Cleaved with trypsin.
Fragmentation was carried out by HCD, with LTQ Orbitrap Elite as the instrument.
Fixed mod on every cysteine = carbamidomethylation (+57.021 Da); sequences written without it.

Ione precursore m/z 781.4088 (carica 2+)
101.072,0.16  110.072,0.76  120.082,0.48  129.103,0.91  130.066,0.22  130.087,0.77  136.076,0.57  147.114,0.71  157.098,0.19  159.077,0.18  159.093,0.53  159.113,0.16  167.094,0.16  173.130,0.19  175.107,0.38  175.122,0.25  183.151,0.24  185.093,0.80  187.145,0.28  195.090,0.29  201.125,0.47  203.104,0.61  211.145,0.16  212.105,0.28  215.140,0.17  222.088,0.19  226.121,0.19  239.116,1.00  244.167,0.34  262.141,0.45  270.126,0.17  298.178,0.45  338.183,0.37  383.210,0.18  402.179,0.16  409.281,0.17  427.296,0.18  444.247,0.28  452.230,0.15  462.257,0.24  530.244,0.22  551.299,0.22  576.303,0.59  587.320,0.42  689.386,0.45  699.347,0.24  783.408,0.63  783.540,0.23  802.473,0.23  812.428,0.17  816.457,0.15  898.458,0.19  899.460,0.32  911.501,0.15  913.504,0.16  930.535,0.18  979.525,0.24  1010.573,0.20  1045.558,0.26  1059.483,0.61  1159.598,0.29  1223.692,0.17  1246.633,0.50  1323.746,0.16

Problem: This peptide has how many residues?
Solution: 14 amino acid residues.

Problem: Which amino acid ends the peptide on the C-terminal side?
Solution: Lysine [K].

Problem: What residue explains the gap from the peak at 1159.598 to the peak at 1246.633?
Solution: The step is 87.035; serine (S) has residue mass 87.032 and matches it.

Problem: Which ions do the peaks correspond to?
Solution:
  101.072 immonium Q
  129.103 y_1-H2O
  130.087 y_1-NH3
  147.114 y_1
  175.107 a_2
  185.093 b_2-H2O
  203.104 b_2
  262.141 y_2
  298.178 b_3-H2O
  444.247 y_4-H2O
  462.257 y_4
  576.303 y_5
  689.386 y_6
  802.473 y_7
  913.504 y_8-NH3
  930.535 y_8
  1045.558 y_9
  1159.598 y_10
  1246.633 y_11

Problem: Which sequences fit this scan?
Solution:
1. TTLSNDQLINSIDK [0.99]

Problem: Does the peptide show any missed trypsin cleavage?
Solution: None were missed.

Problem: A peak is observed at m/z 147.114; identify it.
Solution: Peak m/z 147.114 -> y_1: the last residue (K), charge 1+.

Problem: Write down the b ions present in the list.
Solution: b2.